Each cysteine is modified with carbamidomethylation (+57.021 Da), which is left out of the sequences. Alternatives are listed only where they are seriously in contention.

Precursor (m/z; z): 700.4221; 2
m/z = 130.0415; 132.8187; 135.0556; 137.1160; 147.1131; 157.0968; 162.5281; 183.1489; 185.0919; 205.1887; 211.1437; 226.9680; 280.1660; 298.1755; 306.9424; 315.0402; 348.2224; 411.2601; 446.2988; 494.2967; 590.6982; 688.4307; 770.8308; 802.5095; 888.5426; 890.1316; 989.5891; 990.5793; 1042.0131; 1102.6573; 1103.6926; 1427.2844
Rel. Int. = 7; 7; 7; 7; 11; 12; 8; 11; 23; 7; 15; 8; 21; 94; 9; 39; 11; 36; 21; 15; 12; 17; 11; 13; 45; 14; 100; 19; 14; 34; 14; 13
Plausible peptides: {"SPLLTSLIESVLK": "firm, 99%"}
Precursor error: -2.7 ppm
Protein match: Transferrin receptor protein 2 (TFR2, Q9UP52)
Position in protein: 522-534
Protein's organism: Homo sapiens
Matched peaks: y1 = 147.1131, y4 = 446.2988, y6 = 688.4307, y8 = 888.5426, y9 = 989.5891, b2 = 185.0919, b3 = 298.1755, b4 = 411.2601, b3-H2O = 280.1660, b5-H2O = 494.2967, a2 = 157.0968, int(PL-CO) = 183.1489, int(PL) = 211.1437

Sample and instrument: The sample was sourced from Homo sapiens. The technique used to fragment the peptides was HCD.